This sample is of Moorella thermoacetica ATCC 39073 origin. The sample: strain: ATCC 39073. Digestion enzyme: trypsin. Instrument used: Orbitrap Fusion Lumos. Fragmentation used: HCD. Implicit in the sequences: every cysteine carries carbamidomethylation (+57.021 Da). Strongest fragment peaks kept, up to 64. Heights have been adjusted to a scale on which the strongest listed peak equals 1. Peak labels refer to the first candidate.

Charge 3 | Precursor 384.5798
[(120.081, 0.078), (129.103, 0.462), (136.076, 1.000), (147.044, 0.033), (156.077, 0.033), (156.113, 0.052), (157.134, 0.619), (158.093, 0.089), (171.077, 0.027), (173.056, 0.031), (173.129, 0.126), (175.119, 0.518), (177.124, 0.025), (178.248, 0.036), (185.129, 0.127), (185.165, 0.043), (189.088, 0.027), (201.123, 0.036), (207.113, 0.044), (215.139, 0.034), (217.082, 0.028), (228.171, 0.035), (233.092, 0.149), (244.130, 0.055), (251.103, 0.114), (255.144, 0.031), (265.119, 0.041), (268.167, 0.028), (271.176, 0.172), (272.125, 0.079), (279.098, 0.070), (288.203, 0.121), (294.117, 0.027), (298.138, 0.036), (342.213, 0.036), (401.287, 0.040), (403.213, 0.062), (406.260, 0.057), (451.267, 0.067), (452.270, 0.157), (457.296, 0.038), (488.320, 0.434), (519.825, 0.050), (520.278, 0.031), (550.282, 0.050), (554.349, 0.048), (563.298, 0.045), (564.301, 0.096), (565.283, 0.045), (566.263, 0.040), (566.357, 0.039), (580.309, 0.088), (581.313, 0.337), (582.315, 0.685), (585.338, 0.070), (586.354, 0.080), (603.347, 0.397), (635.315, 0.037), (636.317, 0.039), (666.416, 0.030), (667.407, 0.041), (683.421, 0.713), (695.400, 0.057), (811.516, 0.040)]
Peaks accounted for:
ion	m/z
a2	157.134
y1-17	158.093
y1	175.119
b2	185.129
int. PGL	268.167
y6^2+	342.213
y7^2+	406.260
y10^2+	519.825
y6	683.421
y7	811.516
Interpretation: IAGVKPGLLQR
Chance of being right: 80%
Competing matches: IAGVKPGLQLR, probability 20%
Measured neutral mass: 1150.718 Da